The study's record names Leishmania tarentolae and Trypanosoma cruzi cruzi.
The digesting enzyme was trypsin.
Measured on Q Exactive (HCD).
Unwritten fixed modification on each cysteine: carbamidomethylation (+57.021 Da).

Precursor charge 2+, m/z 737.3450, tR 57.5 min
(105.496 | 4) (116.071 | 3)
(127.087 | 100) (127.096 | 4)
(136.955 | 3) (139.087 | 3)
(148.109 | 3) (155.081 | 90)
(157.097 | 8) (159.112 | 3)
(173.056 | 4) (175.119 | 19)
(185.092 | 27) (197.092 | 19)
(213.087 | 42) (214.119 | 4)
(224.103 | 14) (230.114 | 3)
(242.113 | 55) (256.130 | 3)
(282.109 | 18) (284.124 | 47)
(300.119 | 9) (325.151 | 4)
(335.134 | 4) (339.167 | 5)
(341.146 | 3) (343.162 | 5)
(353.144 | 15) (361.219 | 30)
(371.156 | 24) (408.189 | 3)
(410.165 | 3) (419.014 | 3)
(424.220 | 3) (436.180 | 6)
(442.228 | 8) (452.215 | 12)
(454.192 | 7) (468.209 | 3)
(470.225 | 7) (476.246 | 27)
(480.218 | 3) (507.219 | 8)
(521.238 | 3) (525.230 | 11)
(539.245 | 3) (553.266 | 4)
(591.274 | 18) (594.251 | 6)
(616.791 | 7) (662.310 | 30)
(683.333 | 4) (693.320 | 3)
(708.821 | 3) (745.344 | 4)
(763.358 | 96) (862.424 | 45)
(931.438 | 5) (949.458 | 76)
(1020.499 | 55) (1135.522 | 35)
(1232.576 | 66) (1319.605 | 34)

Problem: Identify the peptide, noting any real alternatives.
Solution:
1. GPSPDASVTADDSVR, 99%

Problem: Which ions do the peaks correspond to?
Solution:
127.087	a2
155.081	b2
157.097	PS-CO internal
175.119	y1
185.092	PS internal
213.087	PD internal
214.119	a3
224.103	b3-H2O
242.113	b3
282.109	SPD-H2O internal
284.124	PDA internal
300.119	SPD internal
339.167	b4
361.219	y3
371.156	SPDA internal
436.180	b5-H2O
454.192	b5
468.209	PSPDA internal
470.225	PDASV internal
476.246	y4
507.219	b6-H2O
525.230	b6
591.274	y5
594.251	b7-H2O
616.791	y12^2
662.310	y6
693.320	b8-H2O
745.344	y7-H2O
763.358	y7
862.424	y8
949.458	y9
1020.499	y10
1135.522	y11
1232.576	y12
1319.605	y13

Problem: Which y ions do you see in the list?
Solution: y1, y3, y4, y5, y6, y7, y8, y9, y10, y11, y12 and y13.

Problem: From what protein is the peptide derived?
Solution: Uncharacterized protein (LtaPh_0503500, A0A640K7X8, Leishmania tarentolae), residues 209 to 223.

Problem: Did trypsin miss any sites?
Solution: Missed sites: 0.

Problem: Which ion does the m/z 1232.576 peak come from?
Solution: The signal at m/z 1232.576 corresponds to y12, namely the last 12 residues (PDASVTADDSVR), charge 1+.